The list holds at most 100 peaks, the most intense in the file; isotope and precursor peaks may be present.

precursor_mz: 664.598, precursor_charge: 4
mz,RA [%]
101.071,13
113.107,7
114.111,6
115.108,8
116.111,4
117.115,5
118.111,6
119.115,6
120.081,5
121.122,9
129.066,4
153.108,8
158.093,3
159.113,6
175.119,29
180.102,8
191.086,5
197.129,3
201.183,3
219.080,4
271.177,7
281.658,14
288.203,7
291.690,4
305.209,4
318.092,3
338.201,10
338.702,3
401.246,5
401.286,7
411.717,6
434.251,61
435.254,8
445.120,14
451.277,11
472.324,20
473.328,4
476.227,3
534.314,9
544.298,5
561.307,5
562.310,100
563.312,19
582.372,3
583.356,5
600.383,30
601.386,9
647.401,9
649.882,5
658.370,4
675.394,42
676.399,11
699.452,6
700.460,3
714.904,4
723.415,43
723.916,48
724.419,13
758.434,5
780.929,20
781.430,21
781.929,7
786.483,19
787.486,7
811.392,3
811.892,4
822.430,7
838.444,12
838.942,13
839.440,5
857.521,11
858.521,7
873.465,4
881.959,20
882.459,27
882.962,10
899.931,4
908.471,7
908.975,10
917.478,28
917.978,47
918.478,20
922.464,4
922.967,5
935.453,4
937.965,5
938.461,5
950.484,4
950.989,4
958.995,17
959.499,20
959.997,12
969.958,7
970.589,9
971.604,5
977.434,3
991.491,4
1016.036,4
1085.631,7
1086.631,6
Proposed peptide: [iTRAQ8plex]-EQLM[Oxidation]ASDDFGRDLASVQALLR (99%)
PTMs: an iTRAQ 8-plex tag on the N-terminus and oxidation on M4
Molecular formula: C106[13C]7H187N32[15N]O38S
Monoisotopic mass: 2654.3641 Da
Share of listed intensity explained: 81%
Bonds covered: 18 of 20
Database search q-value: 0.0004
Fragment annotation:
mz,ion
175.119,y1 +R
288.203,y2 +L
401.286,y3 +L
472.324,y4 +A
600.383,y5 +Q
699.452,y6 +V
786.483,y7 +S
857.521,y8 +A
1085.631,y10 +DL
649.882,y12^2+ +GR
723.415,y13^2+ +F
780.929,y14^2+ +D
838.444,y15^2+ +D
881.959,y16^2+ +S
917.478,y17^2+ +A
434.251,b1 +[iTRAQ8plex]-E
562.310,b2 +Q
675.394,b3 +L
822.430,b4 +M[Oxidation]
899.931,b13^2+
935.453,b14^2+ +A
158.093,y1-17
271.177,y2-17
583.356,y5-17
714.904,y13-17^2+
908.471,y17-18^2+
544.298,b2-18
658.370,b3-17
758.434,b4-64
969.958,b15-18^2+
534.314,a2
647.401,a3
191.086,int(M[Oxidation]A-28)
219.080,int(M[Oxidation]A)
318.092,int(SDD)
476.227,int(DFGR)
101.071,immonium Q
305.209,whole tag
113.107,reporter
114.111,reporter
115.108,reporter
116.111,reporter
117.115,reporter
118.111,reporter
119.115,reporter
121.122,reporter
435.254,b1 M+1
473.328,y4 M+1
563.312,b2 M+1
601.386,y5 M+1
676.399,b3 M+1
700.460,y6 M+1
723.916,y13^2+ M+1
724.419,y13^2+ M+2
781.430,y14^2+ M+1
781.929,y14^2+ M+2
787.486,y7 M+1
838.942,y15^2+ M+1
839.440,y15^2+ M+2
858.521,y8 M+1
882.459,y16^2+ M+1
882.962,y16^2+ M+2
908.975,y17-18^2+ M+1
917.978,y17^2+ M+1
918.478,y17^2+ M+2
1086.631,y10 M+1

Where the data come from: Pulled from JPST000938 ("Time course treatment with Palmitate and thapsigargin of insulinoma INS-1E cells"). This one is from Rattus rattus. Protease used: trypsin. The fragmentation method was HCD, and the measurements were made on LTQ Orbitrap Velos.